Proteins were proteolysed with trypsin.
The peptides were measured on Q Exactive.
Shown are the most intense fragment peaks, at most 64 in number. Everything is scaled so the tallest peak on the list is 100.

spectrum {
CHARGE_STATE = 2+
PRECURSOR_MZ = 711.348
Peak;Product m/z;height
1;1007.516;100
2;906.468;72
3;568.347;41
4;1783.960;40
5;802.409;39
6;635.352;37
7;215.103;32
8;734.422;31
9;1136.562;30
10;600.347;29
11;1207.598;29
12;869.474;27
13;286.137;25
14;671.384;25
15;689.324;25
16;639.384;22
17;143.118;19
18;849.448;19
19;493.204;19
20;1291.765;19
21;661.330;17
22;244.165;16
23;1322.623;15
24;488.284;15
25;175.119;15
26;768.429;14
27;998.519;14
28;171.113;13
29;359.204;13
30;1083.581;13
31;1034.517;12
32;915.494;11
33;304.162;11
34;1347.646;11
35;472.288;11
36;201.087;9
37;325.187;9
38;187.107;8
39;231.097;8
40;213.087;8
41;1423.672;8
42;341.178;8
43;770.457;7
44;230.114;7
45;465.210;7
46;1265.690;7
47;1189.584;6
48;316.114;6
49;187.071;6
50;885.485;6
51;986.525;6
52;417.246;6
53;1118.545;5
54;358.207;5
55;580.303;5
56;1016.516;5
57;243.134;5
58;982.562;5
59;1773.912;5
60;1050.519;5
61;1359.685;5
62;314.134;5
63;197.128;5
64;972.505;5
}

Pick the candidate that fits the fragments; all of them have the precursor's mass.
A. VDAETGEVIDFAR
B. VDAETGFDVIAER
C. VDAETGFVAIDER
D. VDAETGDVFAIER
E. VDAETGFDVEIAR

VDAETGDVFAIER, option D.

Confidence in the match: very high
Matched peaks: y9 at 1007.516 | y8 at 906.468 | y5 at 635.352 | b2 at 215.103 | y6 at 734.422 | y10 at 1136.562 | y11 at 1207.598 | b3 at 286.137 | y7 at 849.448 | y12 at 1322.623 | y4 at 488.284 | y1 at 175.119 | y6-NH3 2+ at 359.204 | y2 at 304.162 | internal AE at 201.087 | a2 at 187.107 | internal ET at 231.097 | internal ET-H2O at 213.087 | y11-H2O at 1189.584 | internal DAE at 316.114 | internal DA at 187.071 | y3 at 417.246 | b11 at 1118.545 | internal IE at 243.134